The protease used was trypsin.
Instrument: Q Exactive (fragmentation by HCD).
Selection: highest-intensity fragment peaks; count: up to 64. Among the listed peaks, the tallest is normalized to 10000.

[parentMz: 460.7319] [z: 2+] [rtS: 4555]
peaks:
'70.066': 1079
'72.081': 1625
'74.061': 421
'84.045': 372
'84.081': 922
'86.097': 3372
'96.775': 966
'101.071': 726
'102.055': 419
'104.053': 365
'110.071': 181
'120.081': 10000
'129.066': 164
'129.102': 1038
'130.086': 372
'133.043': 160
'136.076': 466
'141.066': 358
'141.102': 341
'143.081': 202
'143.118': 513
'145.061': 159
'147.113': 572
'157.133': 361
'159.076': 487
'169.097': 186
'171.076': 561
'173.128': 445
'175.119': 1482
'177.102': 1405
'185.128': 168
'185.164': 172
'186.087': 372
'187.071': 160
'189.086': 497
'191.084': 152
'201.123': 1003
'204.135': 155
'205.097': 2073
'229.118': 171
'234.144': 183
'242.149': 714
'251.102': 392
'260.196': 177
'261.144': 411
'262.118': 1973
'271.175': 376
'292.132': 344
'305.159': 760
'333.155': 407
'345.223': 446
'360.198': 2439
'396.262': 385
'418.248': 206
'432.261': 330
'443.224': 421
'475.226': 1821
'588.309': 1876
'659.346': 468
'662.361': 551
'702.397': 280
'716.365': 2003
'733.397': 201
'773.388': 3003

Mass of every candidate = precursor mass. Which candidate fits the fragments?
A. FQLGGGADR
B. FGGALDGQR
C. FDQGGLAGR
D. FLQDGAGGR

Best fit: B

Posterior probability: 0.99
Explained peaks:
175.119  y1
360.198  y3
475.226  y4
588.309  y5
659.346  y6
716.365  y7
773.388  y8
205.097  b2
262.118  b3
333.155  b4
177.102  a2
305.159  a4
129.066  internal-GA
157.133  internal-AL-CO
185.128  internal-AL
186.087  internal-GQ
201.123  internal-LD-CO
229.118  internal-LD
242.149  internal-GAL
84.045  imm Q-NH3
86.097  imm L/I
101.071  imm Q
120.081  imm F